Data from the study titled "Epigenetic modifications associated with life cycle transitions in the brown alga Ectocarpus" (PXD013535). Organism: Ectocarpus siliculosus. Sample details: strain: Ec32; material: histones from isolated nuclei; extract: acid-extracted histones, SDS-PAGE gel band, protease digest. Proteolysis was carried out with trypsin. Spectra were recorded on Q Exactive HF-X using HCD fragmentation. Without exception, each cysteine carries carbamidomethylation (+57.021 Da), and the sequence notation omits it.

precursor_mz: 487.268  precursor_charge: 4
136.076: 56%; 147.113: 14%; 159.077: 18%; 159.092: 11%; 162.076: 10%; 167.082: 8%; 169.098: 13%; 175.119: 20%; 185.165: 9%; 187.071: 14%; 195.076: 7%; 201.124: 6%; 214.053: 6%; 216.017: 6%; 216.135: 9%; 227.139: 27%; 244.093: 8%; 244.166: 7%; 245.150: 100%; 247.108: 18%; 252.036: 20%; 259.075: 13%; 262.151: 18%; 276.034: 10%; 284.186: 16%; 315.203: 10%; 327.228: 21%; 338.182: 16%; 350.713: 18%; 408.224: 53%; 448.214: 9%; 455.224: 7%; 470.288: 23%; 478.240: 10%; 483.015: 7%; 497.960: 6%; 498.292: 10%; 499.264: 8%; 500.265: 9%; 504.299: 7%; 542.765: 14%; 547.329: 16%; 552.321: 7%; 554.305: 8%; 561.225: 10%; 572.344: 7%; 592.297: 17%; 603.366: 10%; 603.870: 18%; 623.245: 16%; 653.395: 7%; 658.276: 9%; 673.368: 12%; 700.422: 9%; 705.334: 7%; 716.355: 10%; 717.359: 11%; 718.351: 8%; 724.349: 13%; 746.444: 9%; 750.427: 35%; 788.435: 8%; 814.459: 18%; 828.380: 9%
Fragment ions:
Imm-Y 136.076
y(6) 750.427
y(1) 175.119
y(10)^2 603.870
b(5)-18 623.245
y(9)^2 547.329
y(13)^3 M+1 498.292
y(4) 554.305
prec-17^4 483.015
y(13)^3 497.960
Potential peptides:
1) QYYGEVLSKKPVELHR [very strong, 99%]
Share of listed intensity explained: 20%; Bonds covered: 6 of 15; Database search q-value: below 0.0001; Taxon: Ectocarpus siliculosus; Measured neutral mass: 1945.043 Da